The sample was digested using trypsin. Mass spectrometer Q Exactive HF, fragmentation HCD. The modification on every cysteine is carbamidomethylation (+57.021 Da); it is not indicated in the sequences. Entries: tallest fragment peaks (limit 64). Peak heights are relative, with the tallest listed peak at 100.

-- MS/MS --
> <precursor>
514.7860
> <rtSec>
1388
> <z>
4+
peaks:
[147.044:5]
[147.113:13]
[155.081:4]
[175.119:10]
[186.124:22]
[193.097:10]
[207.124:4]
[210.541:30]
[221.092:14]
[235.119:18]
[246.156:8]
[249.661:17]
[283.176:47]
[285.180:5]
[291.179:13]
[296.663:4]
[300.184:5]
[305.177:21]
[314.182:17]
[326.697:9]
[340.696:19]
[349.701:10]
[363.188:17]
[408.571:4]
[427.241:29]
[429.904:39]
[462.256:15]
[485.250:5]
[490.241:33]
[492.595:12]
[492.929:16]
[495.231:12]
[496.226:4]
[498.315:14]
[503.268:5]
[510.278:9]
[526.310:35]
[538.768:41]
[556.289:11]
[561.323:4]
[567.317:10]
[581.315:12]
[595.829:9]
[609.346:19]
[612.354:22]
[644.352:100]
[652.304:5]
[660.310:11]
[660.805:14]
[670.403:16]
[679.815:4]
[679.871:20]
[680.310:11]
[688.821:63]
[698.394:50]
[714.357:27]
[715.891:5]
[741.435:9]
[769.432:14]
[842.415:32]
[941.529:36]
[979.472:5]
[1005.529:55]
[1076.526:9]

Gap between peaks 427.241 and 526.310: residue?
Observed 99.069, residue mass 99.068, matched to valine (V).

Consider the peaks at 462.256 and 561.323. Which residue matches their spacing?
The gap amounts to 99.067; the matching residue is valine (V) at residue mass 99.068.

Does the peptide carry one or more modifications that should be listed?
Yes. Mods: oxidation on M14.

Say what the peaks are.
y1+ (147.113), int. PG (155.081), int. GK (186.124), int. PGK (283.176), b6-H2O++ (305.177), b6++ (314.182), b7-H2O++ (340.696), b7++ (349.701), y3+ (363.188), b4+ (427.241), y12+++ (429.904), y4+ (462.256), a5+ (498.315), y9++ (503.268), b5+ (526.310), y5+ (561.323), y10++ (567.317), y11++ (595.829), b6-H2O+ (609.346), y12-CH4SO++ (612.354), y12++ (644.352), a7+ (670.403), y13++ (679.871), b7+ (698.394), a8+ (741.435), b8+ (769.432), y9-CH4SO+ (941.529), y9+ (1005.529)

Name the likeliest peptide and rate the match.
VRGNVTAAPGKPSM[+15.9949]LVVSEK
Reliability: 99%
Apparently also in the isolation window: YGENPHQSAAFYR, charge 3, m/z 513.90; its peaks: y1+ (175.119), b2+ (221.092), y3+ (485.250), y4+ (556.289), y6+ (714.357), y7+ (842.415), y8+ (979.472), y9+ (1076.526)